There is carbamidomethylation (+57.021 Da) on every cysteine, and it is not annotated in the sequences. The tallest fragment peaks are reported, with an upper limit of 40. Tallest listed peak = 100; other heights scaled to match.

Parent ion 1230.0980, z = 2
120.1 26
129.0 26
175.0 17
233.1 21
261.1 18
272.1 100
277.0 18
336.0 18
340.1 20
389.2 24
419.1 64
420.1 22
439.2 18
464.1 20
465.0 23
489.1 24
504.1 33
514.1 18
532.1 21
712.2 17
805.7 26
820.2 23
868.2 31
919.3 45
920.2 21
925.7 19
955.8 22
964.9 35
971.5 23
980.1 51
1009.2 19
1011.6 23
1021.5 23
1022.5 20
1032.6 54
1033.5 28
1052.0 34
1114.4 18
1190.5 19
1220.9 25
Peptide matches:
1. DGVFIYFEDNAGVIVNNKGEMK [fair, 80%]
2. DGVFLYFEDNAGVIVNNKGEMK [speculative, 10%]
The sequence fits with Ile and with Leu.
Peak annotations for the first candidate: imm F at 120.1, y1-H2O at 129.0, y2-NH3 at 261.1, b3 at 272.1, y3-H2O at 389.2, b4 at 419.1, b4 isotope at 420.1, y4 at 464.1, b5-H2O at 514.1, b5 at 532.1, y7 at 820.2, y8 at 919.3, y8 isotope at 920.2, y17++ at 964.9, b8 at 971.5, y18++ at 1021.5, y9 at 1032.6, y9 isotope at 1033.5, y10-NH3 at 1114.4, precursor-H2O++ at 1220.9

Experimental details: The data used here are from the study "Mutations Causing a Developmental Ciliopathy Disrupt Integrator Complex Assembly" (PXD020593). Species listed for the study: Drosophila melanogaster and Homo sapiens. Conditions of this sample: strain: S2. Proteolysis: trypsin. Run on Orbitrap Fusion. Fragment tolerance: 0.5 m/z.